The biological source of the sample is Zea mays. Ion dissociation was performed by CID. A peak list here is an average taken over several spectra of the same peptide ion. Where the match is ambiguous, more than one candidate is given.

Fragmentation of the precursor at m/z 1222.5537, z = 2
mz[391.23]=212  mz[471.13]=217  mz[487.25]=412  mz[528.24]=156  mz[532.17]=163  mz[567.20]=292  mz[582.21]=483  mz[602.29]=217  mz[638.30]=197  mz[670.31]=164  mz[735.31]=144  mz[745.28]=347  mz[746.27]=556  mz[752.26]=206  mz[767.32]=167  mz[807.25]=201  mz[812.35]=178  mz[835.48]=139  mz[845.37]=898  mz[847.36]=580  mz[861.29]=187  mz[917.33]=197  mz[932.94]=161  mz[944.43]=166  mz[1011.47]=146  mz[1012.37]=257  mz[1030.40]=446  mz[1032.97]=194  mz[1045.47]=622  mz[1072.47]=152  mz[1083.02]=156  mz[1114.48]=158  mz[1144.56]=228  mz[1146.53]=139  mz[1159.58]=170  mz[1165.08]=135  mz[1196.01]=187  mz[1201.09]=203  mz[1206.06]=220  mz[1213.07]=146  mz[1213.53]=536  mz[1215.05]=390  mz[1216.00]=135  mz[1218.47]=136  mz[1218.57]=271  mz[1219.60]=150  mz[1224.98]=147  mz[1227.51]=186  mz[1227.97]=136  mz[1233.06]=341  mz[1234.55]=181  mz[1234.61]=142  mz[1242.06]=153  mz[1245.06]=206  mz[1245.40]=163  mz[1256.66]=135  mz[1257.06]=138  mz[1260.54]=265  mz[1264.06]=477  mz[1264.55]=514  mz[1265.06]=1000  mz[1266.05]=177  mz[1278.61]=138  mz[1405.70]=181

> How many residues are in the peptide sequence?
Length: 21 residues.

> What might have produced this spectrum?
ESYW[+15.9949]YN[+0.9840]GIGNVVTVDQDPNTR (confidence 0.98)

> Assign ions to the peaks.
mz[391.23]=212[?]  mz[471.13]=217[?]  mz[487.25]=412[y4]  mz[528.24]=156[?]  mz[532.17]=163[?]  mz[567.20]=292[?]  mz[582.21]=483[b4]  mz[602.29]=217[y5]  mz[638.30]=197[?]  mz[670.31]=164[y12-H2O^2]  mz[735.31]=144[?]  mz[745.28]=347[b5]  mz[746.27]=556[?]  mz[752.26]=206[?]  mz[767.32]=167[?]  mz[807.25]=201[?]  mz[812.35]=178[?]  mz[835.48]=139[?]  mz[845.37]=898[y7]  mz[847.36]=580[?]  mz[861.29]=187[?]  mz[917.33]=197[b7]  mz[932.94]=161[?]  mz[944.43]=166[y8]  mz[1011.47]=146[?]  mz[1012.37]=257[b8-H2O]  mz[1030.40]=446[b8]  mz[1032.97]=194[y18^2]  mz[1045.47]=622[y9]  mz[1072.47]=152[?]  mz[1083.02]=156[?]  mz[1114.48]=158[y19^2]  mz[1144.56]=228[y10]  mz[1146.53]=139[?]  mz[1159.58]=170[?]  mz[1165.08]=135[?]  mz[1196.01]=187[?]  mz[1201.09]=203[?]  mz[1206.06]=220[?]  mz[1213.07]=146[?]  mz[1213.53]=536[parent-H2O^2]  mz[1215.05]=390[?]  mz[1216.00]=135[?]  mz[1218.47]=136[?]  mz[1218.57]=271[?]  mz[1219.60]=150[?]  mz[1224.98]=147[?]  mz[1227.51]=186[?]  mz[1227.97]=136[?]  mz[1233.06]=341[?]  mz[1234.55]=181[?]  mz[1234.61]=142[?]  mz[1242.06]=153[?]  mz[1245.06]=206[?]  mz[1245.40]=163[?]  mz[1256.66]=135[?]  mz[1257.06]=138[?]  mz[1260.54]=265[?]  mz[1264.06]=477[?]  mz[1264.55]=514[?]  mz[1265.06]=1000[?]  mz[1266.05]=177[?]  mz[1278.61]=138[?]  mz[1405.70]=181[?]

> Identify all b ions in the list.
b4, b5, b7 and b8.

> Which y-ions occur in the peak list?
y4, y5, y7, y8, y9, y10, y18 and y19.